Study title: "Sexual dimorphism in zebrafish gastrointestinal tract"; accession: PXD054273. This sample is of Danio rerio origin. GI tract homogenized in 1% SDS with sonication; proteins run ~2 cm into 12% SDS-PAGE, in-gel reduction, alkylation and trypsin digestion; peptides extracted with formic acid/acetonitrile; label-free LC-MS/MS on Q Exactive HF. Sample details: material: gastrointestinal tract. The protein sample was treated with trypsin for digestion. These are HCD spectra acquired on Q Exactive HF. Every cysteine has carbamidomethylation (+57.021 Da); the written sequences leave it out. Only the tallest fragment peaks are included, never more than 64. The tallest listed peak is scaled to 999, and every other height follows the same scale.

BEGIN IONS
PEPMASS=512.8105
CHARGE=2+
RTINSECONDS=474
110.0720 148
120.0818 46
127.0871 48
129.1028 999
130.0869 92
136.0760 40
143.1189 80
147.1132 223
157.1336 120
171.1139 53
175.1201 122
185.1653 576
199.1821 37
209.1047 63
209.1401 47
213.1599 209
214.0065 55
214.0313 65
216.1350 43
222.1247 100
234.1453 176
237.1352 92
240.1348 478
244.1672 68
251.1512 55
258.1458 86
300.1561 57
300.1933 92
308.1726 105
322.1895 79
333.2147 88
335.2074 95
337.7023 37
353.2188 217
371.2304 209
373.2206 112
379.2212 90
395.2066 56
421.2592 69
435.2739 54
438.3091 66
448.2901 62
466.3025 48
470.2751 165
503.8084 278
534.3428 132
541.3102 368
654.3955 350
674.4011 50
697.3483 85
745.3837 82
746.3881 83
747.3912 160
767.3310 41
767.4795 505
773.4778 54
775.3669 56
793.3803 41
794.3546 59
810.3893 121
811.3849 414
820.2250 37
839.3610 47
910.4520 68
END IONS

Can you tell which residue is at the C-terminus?
Lysine, symbol K.

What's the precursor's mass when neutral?
A neutral mass of 1023.606 Da follows from (m/z − 1.00728) × 2.

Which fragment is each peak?
y1	147.1132
y2	234.1453
y3	333.2147
y4	470.2751
y5	541.3102
y6	654.3955
y7	767.4795
y8++	448.2901
b2	258.1458
b3	371.2304
y1-H2O	129.1028
y1-NH3	130.0869
y2-H2O	216.1350
b2-H2O	240.1348
b3-H2O	353.2188
b4-H2O	466.3025
b6-H2O	674.4011
b6-H2O++	337.7023
precursor-H2O++	503.8084
AH internal	209.1047
HV-CO internal	209.1401
HV internal	237.1352
AHV internal	308.1726
IAH internal	322.1895
AHVS internal	395.2066
IAHV internal	421.2592
LIAH internal	435.2739
Imm-H	110.0720

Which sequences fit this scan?
EKLIAHVSK
Certainty: very high
Other candidates: none

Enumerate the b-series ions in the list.
b2 and b3.